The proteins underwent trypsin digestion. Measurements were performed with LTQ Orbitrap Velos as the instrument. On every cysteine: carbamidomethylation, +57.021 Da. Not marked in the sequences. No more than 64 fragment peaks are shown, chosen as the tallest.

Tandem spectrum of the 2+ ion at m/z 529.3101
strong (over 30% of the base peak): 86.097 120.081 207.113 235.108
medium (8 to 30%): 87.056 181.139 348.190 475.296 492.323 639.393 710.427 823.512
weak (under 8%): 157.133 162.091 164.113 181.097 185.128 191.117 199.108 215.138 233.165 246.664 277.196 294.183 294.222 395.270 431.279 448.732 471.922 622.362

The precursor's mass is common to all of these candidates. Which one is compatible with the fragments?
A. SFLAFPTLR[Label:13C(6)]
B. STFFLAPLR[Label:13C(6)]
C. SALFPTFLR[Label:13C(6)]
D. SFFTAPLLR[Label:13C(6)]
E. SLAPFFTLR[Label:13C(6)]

A, namely SFLAFPTLR[Label:13C(6)].

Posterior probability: 0.99
Fragment assignments:
ion	m/z
Imm-L/I	86.097
Imm-F	120.081
int LA-CO	157.133
y1-NH3	164.113
int PT-H2O	181.097
y1	181.139
int LA	185.128
int PT	199.108
a2	207.113
int TL	215.138
b2	235.108
y4(2+)	246.664
y2-NH3	277.196
y2	294.222
b3	348.190
y3	395.270
y4-NH3	475.296
y4	492.323
y5-NH3	622.362
y5	639.393
y6	710.427
y7	823.512